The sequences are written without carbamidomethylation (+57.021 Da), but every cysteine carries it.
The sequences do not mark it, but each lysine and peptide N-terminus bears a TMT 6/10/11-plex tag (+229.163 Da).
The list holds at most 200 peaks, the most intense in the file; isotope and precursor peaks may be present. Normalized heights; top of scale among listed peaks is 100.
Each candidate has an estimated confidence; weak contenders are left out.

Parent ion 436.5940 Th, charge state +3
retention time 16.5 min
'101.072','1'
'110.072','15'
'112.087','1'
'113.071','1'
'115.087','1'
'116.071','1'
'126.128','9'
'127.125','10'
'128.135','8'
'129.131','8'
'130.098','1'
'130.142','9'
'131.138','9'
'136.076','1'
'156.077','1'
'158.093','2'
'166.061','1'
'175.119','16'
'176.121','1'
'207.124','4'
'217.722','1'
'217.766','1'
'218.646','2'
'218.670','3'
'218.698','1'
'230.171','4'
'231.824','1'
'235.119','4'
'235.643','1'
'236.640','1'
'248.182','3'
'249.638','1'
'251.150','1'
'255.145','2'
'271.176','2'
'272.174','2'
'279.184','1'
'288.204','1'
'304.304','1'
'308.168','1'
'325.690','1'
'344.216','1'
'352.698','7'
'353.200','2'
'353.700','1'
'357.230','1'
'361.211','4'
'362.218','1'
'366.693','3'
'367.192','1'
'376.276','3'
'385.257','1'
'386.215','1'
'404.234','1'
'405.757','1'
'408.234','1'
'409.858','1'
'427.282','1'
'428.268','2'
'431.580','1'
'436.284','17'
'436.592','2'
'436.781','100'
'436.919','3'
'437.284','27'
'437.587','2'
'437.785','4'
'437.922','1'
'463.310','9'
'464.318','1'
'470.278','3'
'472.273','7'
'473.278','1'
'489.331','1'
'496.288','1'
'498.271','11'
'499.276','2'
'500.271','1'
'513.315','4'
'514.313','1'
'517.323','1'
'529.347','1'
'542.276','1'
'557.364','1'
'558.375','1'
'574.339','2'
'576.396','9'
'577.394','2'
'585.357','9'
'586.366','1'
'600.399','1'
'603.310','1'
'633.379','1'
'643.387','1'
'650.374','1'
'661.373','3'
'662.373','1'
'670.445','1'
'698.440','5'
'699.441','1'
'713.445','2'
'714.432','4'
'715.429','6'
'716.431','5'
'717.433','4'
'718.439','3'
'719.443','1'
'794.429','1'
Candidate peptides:
1. MHPHLSK (secure, 99%)
PTMs: only the fixed ones | Molecular formula: C53[13C]8H100N14[15N]2O13S | Precursor mass error: +1.2 ppm | Intensity explained: 30% | Cleavages seen: 6 of 6 | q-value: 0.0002 | Observed mass: 1306.760 Da | Residues whose order the peaks leave open: none
Fragment matches: 110.07 imm H, 126.13 reporter ion, 127.13 reporter ion, 128.14 reporter ion, 129.13 reporter ion, 130.14 reporter ion, 131.14 reporter ion, 230.17 tag ion, 249.64 b2^2, 357.23 y4^2, 361.21 b1, 362.22 b1+i, 366.69 b4^2, 367.19 b4^2+i, 376.28 y1, 405.76 y5^2, 436.59 prec^3, 463.31 y2, 464.32 y2+i, 470.28 a2, 498.27 b2, 499.28 b2+i, 558.38 y3-18, 576.40 y3, 713.45 y4
Likely also present: SSLGSHQLPR/3 at m/z 437.59, with 175.12 y1, 272.17 y2, 385.26 y3, 404.23 b2, 513.32 y4, 574.34 b4, 650.37 y5, 661.37 b5, 794.43 y7

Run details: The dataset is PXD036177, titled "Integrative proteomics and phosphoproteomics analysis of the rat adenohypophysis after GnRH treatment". The sample was prepared from Rattus norvegicus. Recorded for this sample: material: adenohypophysis; multiplexed conditions: negative control and GnRH (gonadorelin) treated. The peptides come from proteins digested with trypsin. Fragmentation was carried out by HCD, with Q Exactive HF as the instrument.